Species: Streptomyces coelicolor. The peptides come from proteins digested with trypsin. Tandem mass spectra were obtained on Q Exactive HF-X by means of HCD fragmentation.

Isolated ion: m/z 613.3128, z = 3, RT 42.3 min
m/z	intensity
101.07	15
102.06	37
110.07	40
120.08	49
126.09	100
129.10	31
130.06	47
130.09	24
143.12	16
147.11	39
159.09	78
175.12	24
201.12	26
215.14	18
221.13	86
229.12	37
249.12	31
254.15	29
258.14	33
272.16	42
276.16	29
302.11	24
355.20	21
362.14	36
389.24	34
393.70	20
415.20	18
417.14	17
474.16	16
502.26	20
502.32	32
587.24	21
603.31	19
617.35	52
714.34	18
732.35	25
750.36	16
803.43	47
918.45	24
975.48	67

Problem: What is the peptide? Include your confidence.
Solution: TFTK[Acetyl]TELGDWDLLEK
Confidence in the match: 0.99
Alternative assignments: none in contention

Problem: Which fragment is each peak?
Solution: 102.06 -> imm E, 120.08 -> imm F, 126.09 -> imm K(ac)-NH3, 129.10 -> y1-H2O, 130.09 -> y1-NH3, 143.12 -> imm K(ac), 147.11 -> y1, 159.09 -> imm W, 201.12 -> DL-CO internal, 221.13 -> a2, 229.12 -> DL internal, 249.12 -> b2, 254.15 -> TK[Acetyl]-H2O internal, 258.14 -> y2-H2O, 272.16 -> TK[Acetyl] internal, 276.16 -> y2, 302.11 -> DW internal, 389.24 -> y3, 393.70 -> y6-NH3^2, 415.20 -> WDL internal, 417.14 -> DWD internal, 474.16 -> GDWD internal, 502.32 -> y4, 603.31 -> b5-H2O, 617.35 -> y5, 732.35 -> b6-H2O, 750.36 -> b6, 803.43 -> y6, 918.45 -> y7, 975.48 -> y8

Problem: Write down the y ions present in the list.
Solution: y1, y2, y3, y4, y5, y6, y7 and y8.

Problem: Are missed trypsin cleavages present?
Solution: None.